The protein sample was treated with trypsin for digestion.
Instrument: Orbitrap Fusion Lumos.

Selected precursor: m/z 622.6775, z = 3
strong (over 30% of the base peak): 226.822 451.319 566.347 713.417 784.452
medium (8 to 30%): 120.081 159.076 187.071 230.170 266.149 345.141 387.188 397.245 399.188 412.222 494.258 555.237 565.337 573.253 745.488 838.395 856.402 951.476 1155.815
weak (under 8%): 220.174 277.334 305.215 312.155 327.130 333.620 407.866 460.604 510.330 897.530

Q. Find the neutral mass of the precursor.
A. It comes to 1865.011 Da, via (m/z − 1.00728) × 3.

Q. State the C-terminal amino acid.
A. K = lysine.

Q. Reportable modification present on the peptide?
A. Yes: a TMTpro tag on K15.

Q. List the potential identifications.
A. DATGIDPVSLIAFDK(tmtpro) (prob. 0.99)

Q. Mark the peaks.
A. 120.081 is Imm-F | 159.076 is a2 | 187.071 is b2 | 305.215 is whole tag | 312.155 is DPV internal | 327.130 is b4-H2O | 345.141 is b4 | 387.188 is TGID internal | 397.245 is PVSL internal | 399.188 is DPVS internal | 451.319 is y1 | 510.330 is PVSLI internal | 555.237 is b6-H2O | 566.347 is y2 | 573.253 is b6 | 713.417 is y3 | 784.452 is y4 | 838.395 is b9-H2O | 856.402 is b9 | 897.530 is y5 | 951.476 is b10-H2O

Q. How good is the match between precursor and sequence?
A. m/z (calc) = 622.6775; error = 0.0 ppm.